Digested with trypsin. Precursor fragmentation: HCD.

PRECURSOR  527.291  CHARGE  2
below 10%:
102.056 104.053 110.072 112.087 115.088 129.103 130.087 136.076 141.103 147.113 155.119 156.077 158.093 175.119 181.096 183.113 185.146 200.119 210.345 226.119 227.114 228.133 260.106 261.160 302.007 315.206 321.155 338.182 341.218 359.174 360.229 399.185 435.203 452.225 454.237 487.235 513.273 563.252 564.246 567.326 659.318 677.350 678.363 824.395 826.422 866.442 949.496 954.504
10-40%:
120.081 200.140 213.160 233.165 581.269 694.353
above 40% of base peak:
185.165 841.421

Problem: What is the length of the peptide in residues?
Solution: Residue count: 8.

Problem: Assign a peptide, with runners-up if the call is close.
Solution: VIFLENYR
Estimated probability: 99%

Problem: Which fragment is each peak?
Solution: 102.056 is E immonium, 112.087 is R-NH3 immonium, 120.081 is F immonium, 136.076 is Y immonium, 158.093 is y1-NH3, 175.119 is y1, 185.165 is a2, 213.160 is b2, 233.165 is internal-IF-CO, 261.160 is internal-IF, 321.155 is y2-NH3, 338.182 is y2, 360.229 is b3, 435.203 is y3-NH3, 452.225 is y3, 564.246 is y4-NH3, 581.269 is y4, 694.353 is y5, 824.395 is y6-NH3, 841.421 is y6, 954.504 is y7

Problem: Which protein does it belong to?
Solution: Glycogen phosphorylase, brain form (PYGB, P11216), residues 643 to 650; the same sequence is also encoded elsewhere (other genes: 3).

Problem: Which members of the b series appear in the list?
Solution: b2 and b3.